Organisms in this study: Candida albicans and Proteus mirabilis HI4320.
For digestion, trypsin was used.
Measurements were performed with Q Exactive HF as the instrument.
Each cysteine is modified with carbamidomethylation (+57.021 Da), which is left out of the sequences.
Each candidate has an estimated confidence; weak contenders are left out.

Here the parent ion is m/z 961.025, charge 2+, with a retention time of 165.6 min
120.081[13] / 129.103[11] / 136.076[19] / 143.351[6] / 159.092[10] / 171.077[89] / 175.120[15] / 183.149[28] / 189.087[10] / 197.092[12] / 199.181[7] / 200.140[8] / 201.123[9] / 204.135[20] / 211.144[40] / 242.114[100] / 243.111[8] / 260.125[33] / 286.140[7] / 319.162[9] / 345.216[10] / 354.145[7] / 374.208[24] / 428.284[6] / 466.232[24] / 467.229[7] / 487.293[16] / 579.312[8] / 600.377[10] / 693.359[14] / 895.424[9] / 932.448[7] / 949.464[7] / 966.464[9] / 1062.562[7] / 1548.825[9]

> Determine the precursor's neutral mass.
The neutral mass is 1920.035 Da, from (m/z − 1.00728) × 2.

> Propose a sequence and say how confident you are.
* STALPLYLLQQNIFDGK (0.99)

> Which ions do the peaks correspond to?
120.081 imm F
129.103 y1-H2O
136.076 imm Y
171.077 b2-H2O
183.149 LP-CO internal
189.087 b2
204.135 y2
211.144 LP internal
242.114 b3-H2O
243.111 QN internal
260.125 b3
319.162 y3
374.208 PLY internal
466.232 y4
487.293 LPLY internal
579.312 y5
600.377 PLYLL internal
693.359 y6
932.448 y8-NH3
1062.562 y9

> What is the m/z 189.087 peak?
The peak at m/z 189.087 is assigned to b2, which represents the first 2 residues (ST), charge 1+.

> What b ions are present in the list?
b2 and b3.

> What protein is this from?
ATP-dependent RNA helicase (hrpB, B4EUD9, Proteus mirabilis), residues 34 to 50.